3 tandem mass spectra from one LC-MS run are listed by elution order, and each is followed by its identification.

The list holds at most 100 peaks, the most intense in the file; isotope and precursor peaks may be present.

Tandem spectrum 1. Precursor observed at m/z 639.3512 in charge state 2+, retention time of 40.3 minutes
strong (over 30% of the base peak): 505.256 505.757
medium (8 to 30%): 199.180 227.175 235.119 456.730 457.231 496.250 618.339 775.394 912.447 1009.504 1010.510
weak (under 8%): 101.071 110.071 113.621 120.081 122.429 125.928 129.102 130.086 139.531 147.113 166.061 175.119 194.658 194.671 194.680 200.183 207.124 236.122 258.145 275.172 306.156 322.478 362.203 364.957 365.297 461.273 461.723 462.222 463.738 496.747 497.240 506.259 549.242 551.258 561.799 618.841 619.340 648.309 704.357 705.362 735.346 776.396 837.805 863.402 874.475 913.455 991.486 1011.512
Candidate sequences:
#1 [Acetyl]-LLPHANEVSQK (0.90)
Protein's organism: Homo sapiens
Ion assignments: 505.256 [y9++]; 505.757 [y9++ M+1]; 456.730 [y8++]; 1009.504 [y9]; 775.394 [y7]; 235.119 [internal-PH]; 1010.510 [y9 M+1]; 457.231 [y8++ M+1]; 912.447 [y8]; 496.250 [y9-H2O++]; 147.113 [y1]; 129.102 [y1-H2O]; 506.259 [y9++ M+2]; 362.203 [y3]; 776.396 [y7 M+1]; 704.357 [y6]; 207.124 [internal-PH-CO]; 648.309 [internal-PHANEV]; 130.086 [y1-NH3]; 110.071 [imm H]; 236.122 [internal-PH M+1]; 561.799 [y10++]; 549.242 [internal-PHANE]; 275.172 [y2]; 306.156 [internal-PHA]; 913.455 [y8 M+1]; 705.362 [y6 M+1]; 258.145 [y2-NH3]; 1011.512 [y9 M+2]; 461.273 [y4]; 991.486 [y9-H2O]; 101.071 [imm Q]

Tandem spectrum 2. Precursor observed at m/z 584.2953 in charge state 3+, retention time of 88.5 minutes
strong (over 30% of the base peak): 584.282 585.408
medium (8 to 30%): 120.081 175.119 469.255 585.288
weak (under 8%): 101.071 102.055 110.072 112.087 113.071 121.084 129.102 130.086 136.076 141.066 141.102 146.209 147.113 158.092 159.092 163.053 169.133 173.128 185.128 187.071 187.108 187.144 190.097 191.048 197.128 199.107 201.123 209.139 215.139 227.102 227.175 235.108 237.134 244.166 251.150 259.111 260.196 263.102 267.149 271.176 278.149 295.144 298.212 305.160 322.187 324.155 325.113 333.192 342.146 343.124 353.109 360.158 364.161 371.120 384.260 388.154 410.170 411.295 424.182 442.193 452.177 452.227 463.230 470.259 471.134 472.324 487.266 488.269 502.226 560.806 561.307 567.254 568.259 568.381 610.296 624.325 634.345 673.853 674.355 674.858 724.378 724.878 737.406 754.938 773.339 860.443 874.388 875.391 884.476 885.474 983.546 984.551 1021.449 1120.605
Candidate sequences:
#1 [Carbamyl]-M[Oxidation]LTPEHVFIHPGWK (0.99)
Protein's organism: Homo sapiens
Ion assignments: 469.255 [y4-H2O]; 120.081 [imm F]; 487.266 [y4]; 110.072 [imm H]; 191.048 [b1]; 674.355 [y11++ M+1]; 884.476 [y7]; 673.853 [y11++]; 470.259 [y4-H2O M+1]; 147.113 [y1]; 560.806 [y9++]; 129.102 [y1-H2O]; 983.546 [y8]; 364.161 [internal-PEH]; 488.269 [y4 M+1]; 130.086 [y1-NH3]; 724.378 [y12++]; 102.055 [imm E]; 885.474 [y7 M+1]; 561.307 [y9++ M+1]; 624.325 [y5]; 1120.605 [y9]; 724.878 [y12++ M+1]; 159.092 [imm W]; 163.053 [a1]; 333.192 [y2]; 674.858 [y11++ M+2]; 984.551 [y8 M+1]; 121.084 [imm F M+1]; 463.230 [internal-PEHV]; 737.406 [y6]; 610.296 [internal-PEHVF]

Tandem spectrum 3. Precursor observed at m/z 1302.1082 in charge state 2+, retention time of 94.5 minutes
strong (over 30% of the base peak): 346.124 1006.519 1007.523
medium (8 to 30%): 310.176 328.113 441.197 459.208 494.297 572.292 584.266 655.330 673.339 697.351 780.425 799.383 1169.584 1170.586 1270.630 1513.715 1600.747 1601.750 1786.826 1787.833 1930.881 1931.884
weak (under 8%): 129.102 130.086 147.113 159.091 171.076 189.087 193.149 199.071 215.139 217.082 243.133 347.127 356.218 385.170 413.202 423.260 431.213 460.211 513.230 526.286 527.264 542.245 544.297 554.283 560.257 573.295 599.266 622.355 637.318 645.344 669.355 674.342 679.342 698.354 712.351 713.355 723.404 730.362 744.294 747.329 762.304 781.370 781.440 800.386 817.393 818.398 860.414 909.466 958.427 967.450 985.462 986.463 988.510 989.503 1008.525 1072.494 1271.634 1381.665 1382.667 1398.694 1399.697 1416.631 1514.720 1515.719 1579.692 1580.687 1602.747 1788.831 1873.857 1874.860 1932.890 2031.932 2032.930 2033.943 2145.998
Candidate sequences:
#1 N[Deamidated]TEILTGSWSDQTYPEGTQAIYK (0.99)
Protein's organism: Homo sapiens
Ion assignments: 1006.519 [y9]; 1007.523 [y9 M+1]; 346.124 [b3]; 459.208 [b4]; 1169.584 [y10]; 1600.747 [y14]; 310.176 [y2]; 328.113 [b3-H2O]; 780.425 [y7]; 1270.630 [y11]; 1601.750 [y14 M+1]; 572.292 [b5]; 1170.586 [y10 M+1]; 1930.881 [y17]; 1931.884 [y17 M+1]; 1513.715 [y13]; 1786.826 [y15]; 673.339 [b6]; 441.197 [b4-H2O]; 655.330 [b6-H2O]; 1787.833 [y15 M+1]; 584.266 [internal-PEGTQA]; 494.297 [y4]; 799.383 [b8-H2O]; 544.297 [a5]; 431.213 [a4]; 423.260 [y3]; 1271.634 [y11 M+1]; 1008.525 [y9 M+2]; 1398.694 [y12]; 817.393 [b8]; 147.113 [y1]; 2032.930 [y18 M+1]; 622.355 [y5]; 985.462 [b9-H2O]; 2031.932 [y18]; 712.351 [b7-H2O]; 1514.720 [y13 M+1]; 199.071 [b2-H2O]; 1381.665 [y12-NH3]; 1874.860 [y16 M+1]; 217.082 [b2]; 988.510 [y9-H2O]; 1873.857 [y16]; 460.211 [b4 M+1]; 723.404 [y6]; 215.139 [internal-LT]; 1399.697 [y12 M+1]; 554.283 [b5-H2O]; 730.362 [b7]; 1416.631 [b13-H2O]; 1579.692 [b14-H2O]; 347.127 [b3 M+1]; 1602.747 [y14 M+2]; 129.102 [y1-H2O]; 243.133 [internal-EI]; 1932.890 [y17 M+2]; 909.466 [y8]; 573.295 [b5 M+1]; 1788.831 [y15 M+2]; 1382.667 [y12-NH3 M+1]; 513.230 [internal-PEGTQ]; 645.344 [a6]; 1072.494 [b10-H2O]; 189.087 [a2]; 130.086 [y1-NH3]; 674.342 [b6 M+1]; 1580.687 [b14-H2O M+1]; 800.386 [b8-H2O M+1]; 818.398 [b8 M+1]; 159.091 [imm W]; 713.355 [b7-H2O M+1]; 385.170 [internal-PEGT]; 356.218 [internal-EIL]; 986.463 [b9-H2O M+1]; 2033.943 [y18 M+2]; 1515.719 [y13 M+2]

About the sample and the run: The biological material was derived from Homo sapiens. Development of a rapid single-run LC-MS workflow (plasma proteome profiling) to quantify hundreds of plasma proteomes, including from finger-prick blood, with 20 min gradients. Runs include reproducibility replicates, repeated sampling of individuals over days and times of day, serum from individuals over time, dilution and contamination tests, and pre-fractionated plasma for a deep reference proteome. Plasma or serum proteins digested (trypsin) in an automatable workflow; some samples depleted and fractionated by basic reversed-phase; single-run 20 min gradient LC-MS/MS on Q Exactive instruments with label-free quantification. Experimental condition: extract: depleted plasma, basic reversed-phase peptide fraction; fraction: 7. The proteins had been digested by trypsin. Tandem mass spectra were obtained by HCD.